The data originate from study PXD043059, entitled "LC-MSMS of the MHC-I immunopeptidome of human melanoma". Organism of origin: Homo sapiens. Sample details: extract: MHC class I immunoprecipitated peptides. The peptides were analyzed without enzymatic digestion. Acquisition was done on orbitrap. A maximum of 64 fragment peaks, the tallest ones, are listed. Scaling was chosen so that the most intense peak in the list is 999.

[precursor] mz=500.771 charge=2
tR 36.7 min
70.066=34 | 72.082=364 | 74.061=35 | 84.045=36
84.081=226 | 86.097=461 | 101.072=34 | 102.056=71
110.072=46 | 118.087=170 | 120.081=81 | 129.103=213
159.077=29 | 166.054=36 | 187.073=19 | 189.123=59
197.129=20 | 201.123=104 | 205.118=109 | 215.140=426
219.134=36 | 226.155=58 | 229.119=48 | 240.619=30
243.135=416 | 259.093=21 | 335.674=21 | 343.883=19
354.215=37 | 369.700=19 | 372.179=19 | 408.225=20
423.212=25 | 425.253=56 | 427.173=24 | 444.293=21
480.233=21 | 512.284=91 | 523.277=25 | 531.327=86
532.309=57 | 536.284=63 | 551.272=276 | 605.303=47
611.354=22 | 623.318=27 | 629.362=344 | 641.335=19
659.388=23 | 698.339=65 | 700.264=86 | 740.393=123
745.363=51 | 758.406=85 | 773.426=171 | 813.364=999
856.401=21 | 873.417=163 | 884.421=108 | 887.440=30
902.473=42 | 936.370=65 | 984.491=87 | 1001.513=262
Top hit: LEEPKQASV
Chance of being right: 95%
Calculated monoisotopic mass: 999.5237 Da; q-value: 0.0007; Measured neutral mass: 999.527 Da
Interpreted peaks:
70.066=34 "Imm-P" | 72.082=364 "Imm-V" | 74.061=35 "?" | 84.045=36 "Imm-E-H2O"
84.081=226 "Imm-K-NH3" | 86.097=461 "Imm-L/I" | 101.072=34 "Imm-Q" | 102.056=71 "Imm-E"
110.072=46 "?" | 118.087=170 "y1" | 120.081=81 "?" | 129.103=213 "?"
159.077=29 "?" | 166.054=36 "?" | 187.073=19 "?" | 189.123=59 "?"
197.129=20 "?" | 201.123=104 "?" | 205.118=109 "y2" | 215.140=426 "a2"
219.134=36 "?" | 226.155=58 "?" | 229.119=48 "?" | 240.619=30 "?"
243.135=416 "b2" | 259.093=21 "?" | 335.674=21 "?" | 343.883=19 "?"
354.215=37 "internal PKQ" | 369.700=19 "?" | 372.179=19 "b3" | 408.225=20 "?"
423.212=25 "?" | 425.253=56 "internal PKQA" | 427.173=24 "?" | 444.293=21 "?"
480.233=21 "?" | 512.284=91 "internal PKQAS" | 523.277=25 "?" | 531.327=86 "?"
532.309=57 "y5" | 536.284=63 "?" | 551.272=276 "?" | 605.303=47 "?"
611.354=22 "y6-H2O" | 623.318=27 "?" | 629.362=344 "y6" | 641.335=19 "?"
659.388=23 "?" | 698.339=65 "?" | 700.264=86 "?" | 740.393=123 "y7-H2O"
745.363=51 "?" | 758.406=85 "y7" | 773.426=171 "?" | 813.364=999 "?"
856.401=21 "?" | 873.417=163 "?" | 884.421=108 "?" | 887.440=30 "y8"
902.473=42 "?" | 936.370=65 "?" | 984.491=87 "?" | 1001.513=262 "?"